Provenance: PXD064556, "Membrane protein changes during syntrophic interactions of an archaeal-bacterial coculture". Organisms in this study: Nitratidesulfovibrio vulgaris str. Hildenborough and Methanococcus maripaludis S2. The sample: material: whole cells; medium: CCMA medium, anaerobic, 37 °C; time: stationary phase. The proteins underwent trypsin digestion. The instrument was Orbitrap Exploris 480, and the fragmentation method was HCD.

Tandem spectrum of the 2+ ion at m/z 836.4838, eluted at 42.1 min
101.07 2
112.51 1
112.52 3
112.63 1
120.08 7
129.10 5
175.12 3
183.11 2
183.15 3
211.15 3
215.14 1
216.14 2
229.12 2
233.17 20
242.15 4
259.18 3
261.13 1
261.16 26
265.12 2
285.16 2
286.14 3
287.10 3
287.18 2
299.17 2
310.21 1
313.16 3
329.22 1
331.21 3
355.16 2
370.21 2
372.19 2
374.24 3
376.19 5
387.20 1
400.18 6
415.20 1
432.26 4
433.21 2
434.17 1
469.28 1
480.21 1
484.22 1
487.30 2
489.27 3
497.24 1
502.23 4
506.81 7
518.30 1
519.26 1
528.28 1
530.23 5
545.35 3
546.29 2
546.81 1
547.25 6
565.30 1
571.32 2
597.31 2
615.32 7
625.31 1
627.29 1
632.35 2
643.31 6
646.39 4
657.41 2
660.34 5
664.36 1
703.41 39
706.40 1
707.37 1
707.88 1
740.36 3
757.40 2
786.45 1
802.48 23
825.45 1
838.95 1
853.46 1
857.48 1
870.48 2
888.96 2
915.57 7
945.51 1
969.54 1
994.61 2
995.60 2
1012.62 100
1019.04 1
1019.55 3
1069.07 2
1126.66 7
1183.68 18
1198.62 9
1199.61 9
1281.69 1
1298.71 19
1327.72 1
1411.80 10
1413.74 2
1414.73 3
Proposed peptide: IFLDGNPIVGTLTGVR, 0.99
PTMs: none | Formula: C76H126N20O22 | Monoisotopic mass: 1670.9356 Da | Share of listed intensity explained: 74% | Cleavages seen: 13 of 15 | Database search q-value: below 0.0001 | From protein: Formate acetyltransferase, putative (DVU_2272, Q729S7) | Position in protein: 82-97 | Species: Nitratidesulfovibrio vulgaris | Precursor neutral mass: 1670.953 Da | Order not fixed by the main ion series: I1-F2, G14-V15
Peak labels: 1012.62: y10, 703.41: y7, 261.16: b2, 802.48: y8, 233.17: a2, 1298.71: y13, 1183.68: y12, 1411.80: y14, 120.08: imm. F, 1126.66: y11, 915.57: y9, 506.81: y10++, 643.31: b6-NH3, 400.18: int(LDGN), 660.34: b6, 376.19: int(FLD), 646.39: y6, 432.26: y4, 489.27: b4, 175.12: y1, 183.15: int(PI-CO), 287.10: int(DGN), 545.35: y5, 374.24: b3, 331.21: y3, 211.15: int(PI), 286.14: int(LDG), 740.36: b7-NH3, 433.21: int(FLDG), 229.12: int(LD), 995.60: y10-NH3, 757.40: b7, 870.48: b8, 546.29: b5, 994.61: y10-H2O, 310.21: int(PIV), 528.28: b5-H2O, 706.40: y14++, 518.30: a5, 215.14: int(TL), 1281.69: y13-NH3, 853.46: b8-NH3, 969.54: b9
Probable co-eluting peptide: AGLQVFLTYVSKPDEAEAVAAGIR [z=3] - 242.15: b3, 370.21: b4, 469.28: b5, 487.30: y5, 657.41: y7, 786.45: y8, 1198.62: y12, 1413.74: y14